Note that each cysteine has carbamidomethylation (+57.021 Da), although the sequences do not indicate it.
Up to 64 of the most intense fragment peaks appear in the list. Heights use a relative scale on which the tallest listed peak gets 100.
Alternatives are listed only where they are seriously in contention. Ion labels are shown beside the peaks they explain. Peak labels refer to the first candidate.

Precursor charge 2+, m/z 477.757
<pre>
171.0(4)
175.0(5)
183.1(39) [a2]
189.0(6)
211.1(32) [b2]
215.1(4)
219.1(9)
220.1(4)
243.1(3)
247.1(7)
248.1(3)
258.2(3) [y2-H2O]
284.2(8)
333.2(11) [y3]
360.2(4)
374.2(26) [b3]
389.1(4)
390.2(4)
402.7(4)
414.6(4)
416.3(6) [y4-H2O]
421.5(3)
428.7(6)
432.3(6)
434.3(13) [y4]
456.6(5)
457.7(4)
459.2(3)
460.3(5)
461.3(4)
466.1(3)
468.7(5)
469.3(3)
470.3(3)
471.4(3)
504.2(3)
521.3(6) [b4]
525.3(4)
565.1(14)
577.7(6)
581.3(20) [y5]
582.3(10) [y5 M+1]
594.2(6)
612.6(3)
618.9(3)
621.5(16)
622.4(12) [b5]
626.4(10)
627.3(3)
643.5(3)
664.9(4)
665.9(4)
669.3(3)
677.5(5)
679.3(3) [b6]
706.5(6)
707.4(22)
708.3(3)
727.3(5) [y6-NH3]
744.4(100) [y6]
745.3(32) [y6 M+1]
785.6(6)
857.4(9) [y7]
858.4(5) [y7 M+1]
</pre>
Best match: PLYFTGTR
Confidence in the match: 0.99
Calculated mass: 953.4971 Da; Backbone bonds with an ion: 6 of 7; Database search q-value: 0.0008; Taxon: Cutibacterium granulosum; Observed mass: 953.499 Da; Termini: one end was not made by the enzyme; Order not shown by the fragments: T7-R8

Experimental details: This sample is of Cutibacterium granulosum DSM 20700 origin. Cleaved with trypsin. MS instrument: Orbitrap Fusion Lumos | fragmentation: CID. Fragments were measured at unit resolution, so match them within 0.5 m/z.